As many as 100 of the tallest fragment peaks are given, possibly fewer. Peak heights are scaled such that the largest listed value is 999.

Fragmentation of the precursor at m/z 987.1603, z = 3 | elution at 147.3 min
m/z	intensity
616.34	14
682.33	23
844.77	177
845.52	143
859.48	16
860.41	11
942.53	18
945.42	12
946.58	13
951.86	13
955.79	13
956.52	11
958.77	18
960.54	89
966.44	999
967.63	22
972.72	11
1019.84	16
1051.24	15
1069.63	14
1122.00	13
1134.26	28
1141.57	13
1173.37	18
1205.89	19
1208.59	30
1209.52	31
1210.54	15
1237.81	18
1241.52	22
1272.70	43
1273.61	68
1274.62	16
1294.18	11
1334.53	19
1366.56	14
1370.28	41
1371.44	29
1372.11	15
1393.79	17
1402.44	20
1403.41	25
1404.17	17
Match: [TMT6plex]-WAENEFSLRPIDSNTFEM[Oxidation]NGK[TMT6plex]
Reliability: 0.90
Also possible: -
Monoisotopic mass: 2958.4588 Da
Protein match: Transcription factor ETV6 (ETV6, P41212)
Location: 72-92
Species: Homo sapiens
Measured neutral mass: 2958.459 Da
Residues the ladder does not order: W1-D12, S13-K21
Peak annotations: 844.77 b12++

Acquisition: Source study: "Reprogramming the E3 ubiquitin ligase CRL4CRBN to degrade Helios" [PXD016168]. Sampled organism(s): Homo sapiens. The sample: run type: fraction series; strain: Jurkat; material: cells; health: T-cell acute lymphoblastic leukemia cell line; time: 4 hours; tmt channels: vehicle (DMSO) x3, ALV1 1 µM, ALV2 1 µM; fraction: 1. The digest was prepared with trypsin. The spectra come from Orbitrap Fusion Lumos, and fragmentation was by CID. MS2 resolution: low (0.5 m/z tolerance).